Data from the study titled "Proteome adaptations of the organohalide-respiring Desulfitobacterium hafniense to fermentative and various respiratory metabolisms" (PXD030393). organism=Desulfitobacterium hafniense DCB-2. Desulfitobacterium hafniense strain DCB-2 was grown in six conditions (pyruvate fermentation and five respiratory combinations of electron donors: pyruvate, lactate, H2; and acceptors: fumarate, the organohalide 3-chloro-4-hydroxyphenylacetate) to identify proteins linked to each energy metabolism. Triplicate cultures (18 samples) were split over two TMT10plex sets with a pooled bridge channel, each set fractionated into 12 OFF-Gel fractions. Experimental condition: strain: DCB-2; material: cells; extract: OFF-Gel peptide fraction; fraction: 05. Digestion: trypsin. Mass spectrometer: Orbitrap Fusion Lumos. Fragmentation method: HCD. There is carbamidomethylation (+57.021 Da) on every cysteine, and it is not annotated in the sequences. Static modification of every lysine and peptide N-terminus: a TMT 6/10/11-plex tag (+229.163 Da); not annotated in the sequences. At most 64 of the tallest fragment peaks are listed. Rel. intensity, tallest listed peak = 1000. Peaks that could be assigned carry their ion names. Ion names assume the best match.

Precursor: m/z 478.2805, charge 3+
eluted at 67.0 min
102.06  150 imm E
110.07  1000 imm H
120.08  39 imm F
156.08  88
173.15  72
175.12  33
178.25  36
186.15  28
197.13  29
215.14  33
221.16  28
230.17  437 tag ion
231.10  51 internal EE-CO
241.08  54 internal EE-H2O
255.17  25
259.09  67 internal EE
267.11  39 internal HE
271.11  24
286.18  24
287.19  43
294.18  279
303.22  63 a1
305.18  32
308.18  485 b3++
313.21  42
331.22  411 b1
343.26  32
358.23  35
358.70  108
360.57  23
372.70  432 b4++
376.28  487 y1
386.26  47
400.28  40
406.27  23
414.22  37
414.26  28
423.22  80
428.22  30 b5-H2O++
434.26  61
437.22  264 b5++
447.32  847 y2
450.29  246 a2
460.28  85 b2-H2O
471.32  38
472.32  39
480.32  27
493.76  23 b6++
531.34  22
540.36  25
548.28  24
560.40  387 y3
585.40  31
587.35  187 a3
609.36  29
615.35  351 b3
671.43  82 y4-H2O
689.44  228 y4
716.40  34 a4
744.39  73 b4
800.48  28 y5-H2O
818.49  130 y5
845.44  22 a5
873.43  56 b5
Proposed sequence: TFHEELAK (confidence 0.99)
Monoisotopic mass: 1431.8128 Da
Precursor mass error: +4.8 ppm
Matched intensity: 81%
Backbone bonds with an ion: 6 of 7
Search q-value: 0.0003
Protein's organism: Desulfitobacterium hafniense
Neutral mass: 1431.820 Da
Residues whose order the peaks leave open: F2-H3